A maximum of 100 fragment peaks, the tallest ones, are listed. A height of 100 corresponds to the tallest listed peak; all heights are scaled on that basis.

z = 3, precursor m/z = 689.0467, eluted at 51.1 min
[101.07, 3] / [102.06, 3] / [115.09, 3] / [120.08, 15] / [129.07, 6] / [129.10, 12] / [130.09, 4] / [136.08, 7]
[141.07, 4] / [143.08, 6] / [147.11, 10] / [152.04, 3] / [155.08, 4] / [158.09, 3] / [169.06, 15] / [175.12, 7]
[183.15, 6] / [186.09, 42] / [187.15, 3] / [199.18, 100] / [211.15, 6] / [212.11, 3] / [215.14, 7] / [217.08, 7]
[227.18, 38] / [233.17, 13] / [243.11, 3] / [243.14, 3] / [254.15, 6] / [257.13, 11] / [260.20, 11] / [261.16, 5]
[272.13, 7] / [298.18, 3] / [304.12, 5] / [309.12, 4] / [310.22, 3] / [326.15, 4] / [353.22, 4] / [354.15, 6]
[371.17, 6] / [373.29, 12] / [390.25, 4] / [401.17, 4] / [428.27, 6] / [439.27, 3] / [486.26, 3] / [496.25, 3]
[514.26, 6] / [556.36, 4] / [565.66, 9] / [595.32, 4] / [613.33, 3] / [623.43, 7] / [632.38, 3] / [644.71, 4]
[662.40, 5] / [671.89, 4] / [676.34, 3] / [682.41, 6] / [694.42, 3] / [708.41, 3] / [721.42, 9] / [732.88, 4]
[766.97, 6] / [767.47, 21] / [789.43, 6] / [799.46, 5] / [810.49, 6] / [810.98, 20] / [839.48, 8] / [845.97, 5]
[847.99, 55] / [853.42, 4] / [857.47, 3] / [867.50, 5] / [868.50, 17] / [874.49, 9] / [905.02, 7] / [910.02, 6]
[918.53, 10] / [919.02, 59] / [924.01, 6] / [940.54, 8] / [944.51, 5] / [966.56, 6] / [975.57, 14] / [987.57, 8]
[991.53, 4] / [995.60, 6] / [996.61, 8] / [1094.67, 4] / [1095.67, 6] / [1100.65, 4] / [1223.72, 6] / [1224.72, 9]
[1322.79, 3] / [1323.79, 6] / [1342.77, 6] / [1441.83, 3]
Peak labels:
  847.99 y15^2+
  186.09 b2
  169.06 b2-17
  257.13 b3
  721.42 y12^2+
  874.49 y7
  940.54 y17^2+
  987.57 y8
  839.48 y15-17^2+
  175.12 y1
  905.02 y16^2+
  254.15 internal PGV
  354.15 b4-17
  1342.77 y11
  371.17 b4
  799.46 y14^2+
  671.89 y11^2+
  1100.65 y9
  353.22 internal PGVV
  390.25 y3
  102.06 immonium E
  1441.83 y12
  158.09 a2
  632.38 y5
  101.07 immonium Q
Top candidate: GQANPGVVNQLLNQELSKR [0.90]
Mods: none; Molecular formula: C87H149N29O29; Calculated mass: 2064.1076 Da; Precursor mass error: +5.2 ppm; Matched intensity: 27%; Protein's organism: Carnobacterium divergens; Order taken from the database: G1-Q2, G6-V7, N9-Q10, N13-Q14, E15-L16, S17-K18
Likely co-fragmented peptide: ILTDSPIVEVKEDHILLK, charge 3, m/z 688.08; its peaks: y1 147.11, b2 227.18, y2 260.20, y3 373.29, y5 623.43, y7 867.50, y8 995.60, y9 1094.67, y10 1223.72, y11 1322.79

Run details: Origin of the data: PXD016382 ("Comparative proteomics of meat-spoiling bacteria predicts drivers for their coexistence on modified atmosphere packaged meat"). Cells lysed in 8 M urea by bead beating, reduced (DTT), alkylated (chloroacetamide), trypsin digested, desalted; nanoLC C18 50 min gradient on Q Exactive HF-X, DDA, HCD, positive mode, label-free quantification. Recorded for this sample: material: bacterial cells; medium: meat simulation medium; time: exponential growth phase. Proteins were proteolysed with trypsin. Instrument: Q Exactive HF-X (fragmentation by HCD).